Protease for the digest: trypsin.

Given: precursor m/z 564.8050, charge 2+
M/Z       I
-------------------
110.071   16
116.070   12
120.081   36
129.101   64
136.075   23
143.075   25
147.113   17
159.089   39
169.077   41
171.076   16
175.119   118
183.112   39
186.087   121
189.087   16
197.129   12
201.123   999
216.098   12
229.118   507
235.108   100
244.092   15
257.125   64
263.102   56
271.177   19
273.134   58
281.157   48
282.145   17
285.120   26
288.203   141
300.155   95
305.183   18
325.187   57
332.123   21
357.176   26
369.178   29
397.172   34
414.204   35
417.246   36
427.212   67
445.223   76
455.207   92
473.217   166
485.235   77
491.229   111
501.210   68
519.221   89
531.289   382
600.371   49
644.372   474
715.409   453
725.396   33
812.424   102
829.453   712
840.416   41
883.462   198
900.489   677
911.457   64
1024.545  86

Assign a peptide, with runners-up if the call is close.
DLANAINEIR (firm, 99%)

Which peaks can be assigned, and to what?
y1	175.119
y2	288.203
y3	417.246
y4	531.289
y5	644.372
y6	715.409
y7	829.453
y8	900.489
b2	229.118
b3	300.155
b5	485.235
y2-NH3	271.177
y7-NH3	812.424
y8-NH3	883.462
b3-H2O	282.145
b4-NH3	397.172
a2	201.123
int(AN)	186.087
int(NE-CO)	216.098
int(NE)	244.092
int(ANA)	257.125
int(INE)	357.176

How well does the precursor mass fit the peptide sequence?
Error in ppm: +1.7 (calculated m/z 564.8040).

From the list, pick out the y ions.
y1, y2, y3, y4, y5, y6, y7 and y8.

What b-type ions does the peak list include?
b2, b3 and b5.

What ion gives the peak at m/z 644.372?
m/z 644.372: y5, the last 5 residues (INEIR), charge 1+.